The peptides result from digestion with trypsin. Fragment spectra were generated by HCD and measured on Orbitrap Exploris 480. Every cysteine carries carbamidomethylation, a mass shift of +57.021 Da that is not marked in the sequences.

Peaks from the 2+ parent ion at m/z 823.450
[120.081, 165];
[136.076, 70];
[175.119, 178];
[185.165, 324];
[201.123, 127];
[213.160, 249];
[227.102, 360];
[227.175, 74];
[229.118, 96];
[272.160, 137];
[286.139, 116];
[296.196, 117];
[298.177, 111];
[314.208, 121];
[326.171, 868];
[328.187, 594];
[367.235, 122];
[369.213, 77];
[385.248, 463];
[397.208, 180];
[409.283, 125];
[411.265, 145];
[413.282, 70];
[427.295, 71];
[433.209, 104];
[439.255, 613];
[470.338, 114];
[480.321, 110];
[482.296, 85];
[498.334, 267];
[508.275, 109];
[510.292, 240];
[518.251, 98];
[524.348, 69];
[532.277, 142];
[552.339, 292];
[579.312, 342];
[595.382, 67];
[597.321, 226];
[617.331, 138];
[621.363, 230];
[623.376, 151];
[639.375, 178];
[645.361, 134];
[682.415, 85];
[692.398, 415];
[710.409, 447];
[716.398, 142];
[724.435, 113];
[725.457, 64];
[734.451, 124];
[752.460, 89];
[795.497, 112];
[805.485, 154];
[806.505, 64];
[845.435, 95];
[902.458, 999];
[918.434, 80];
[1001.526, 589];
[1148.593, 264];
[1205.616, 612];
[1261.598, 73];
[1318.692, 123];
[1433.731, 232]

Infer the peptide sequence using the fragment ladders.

The 2+ precursor ion, m/z 823.450, has neutral mass 1644.885 Da.

y ions in order from the C-terminus, measured from water plus a proton (19.018):
y1 175.119: +156.101 = R
y? 518.251: +343.132 = residues not identified by this step
y? 617.331: +99.080 = V
y? 716.398: +99.067 = V
y? 845.435: +129.037 = E
y? 902.458: +57.023 = G
y? 1001.526: +99.068 = V
y? 1148.593: +147.067 = F
y? 1205.616: +57.023 = G
y? 1318.692: +113.076 = L/I
y? 1433.731: +115.039 = D
Subtracting the last y ion from MH+: 212.16 = a gap (could be L/I + V, in either order)

b-ion series, N-terminus onward, starting at 1.007 (a proton):
b2 213.160: +212.153 = a gap (could be L/I + V, in either order)
b3 328.187: +115.027 = D
b? 645.361: +317.174 = residues not identified by this step

Reading, N- to C-terminus: <gap 212.153>DLGFVGEVV<gap 343.132>R (unresolved stretches are given as masses). Mass does not tell L from I, so L stands for either.

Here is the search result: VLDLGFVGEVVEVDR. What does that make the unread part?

- VL: calculated 212.152, observed 212.153
- EVD: calculated 343.138, observed 343.132
Peptide mass: 1644.872 Da (calculated).

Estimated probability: 90%
Assignments: y1 175.12, y4 518.25, y5 617.33, y6 716.40, y7 845.44, y8 902.46, y9 1001.53, y10 1148.59, y11 1205.62, y12 1318.69, y13 1433.73, b2 213.16, b3 328.19, b6 645.36, a2 185.17, int. DLG 286.14, int. DLGF 433.21, immonium F 120.08